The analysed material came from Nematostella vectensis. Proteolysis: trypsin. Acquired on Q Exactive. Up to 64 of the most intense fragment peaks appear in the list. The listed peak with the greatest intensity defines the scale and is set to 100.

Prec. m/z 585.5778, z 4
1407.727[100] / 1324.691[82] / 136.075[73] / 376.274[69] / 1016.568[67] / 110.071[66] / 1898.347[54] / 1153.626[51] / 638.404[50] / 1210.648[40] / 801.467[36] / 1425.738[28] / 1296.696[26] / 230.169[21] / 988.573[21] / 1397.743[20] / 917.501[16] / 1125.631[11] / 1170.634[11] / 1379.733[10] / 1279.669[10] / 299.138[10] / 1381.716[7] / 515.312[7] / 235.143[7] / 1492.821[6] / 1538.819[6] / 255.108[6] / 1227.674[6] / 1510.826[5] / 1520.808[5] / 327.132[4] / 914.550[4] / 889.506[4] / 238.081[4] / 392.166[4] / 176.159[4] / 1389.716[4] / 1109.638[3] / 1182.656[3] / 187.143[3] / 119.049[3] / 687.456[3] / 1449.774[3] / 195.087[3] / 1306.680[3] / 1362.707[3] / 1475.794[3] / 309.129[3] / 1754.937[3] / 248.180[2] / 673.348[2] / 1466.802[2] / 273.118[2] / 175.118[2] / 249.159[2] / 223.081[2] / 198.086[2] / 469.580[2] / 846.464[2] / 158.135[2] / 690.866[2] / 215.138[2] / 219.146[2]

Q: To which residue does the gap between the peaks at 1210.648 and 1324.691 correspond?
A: The gap amounts to 114.043; the matching residue is asparagine (N) at residue mass 114.043.

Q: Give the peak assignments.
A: immonium H at 110.07, immonium Y at 136.08, internal-TL-CO at 187.14, internal-HG at 195.09, internal-TL at 215.14, cleaved tag at 230.17, internal-GNT-H2O at 255.11, internal-GNT at 273.12, internal-YY-CO at 299.14, internal-HGN at 309.13, internal-YY at 327.13, y1 at 376.27, b2 at 515.31, y3 at 638.40, y4 at 801.47, b5 at 846.46, a6 at 889.51, y5 at 914.55, b6 at 917.50, a7 at 988.57, b7 at 1016.57, a8 at 1125.63, b8 at 1153.63, a9 at 1182.66, b9 at 1210.65, a10 at 1296.70, b10-H2O at 1306.68, b10 at 1324.69, a11 at 1397.74, b11-H2O at 1407.73, b11 at 1425.74, a12 at 1510.83, b12-H2O at 1520.81, b12 at 1538.82

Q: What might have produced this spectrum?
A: (+229.16)-ERPAYAVHGNTLYYVK(+229.16)
Probability correct: 0.99

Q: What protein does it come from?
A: Coatomer subunit alpha (NEMVEDRAFT_v1g187173, A7S9A4), residues 324 to 339.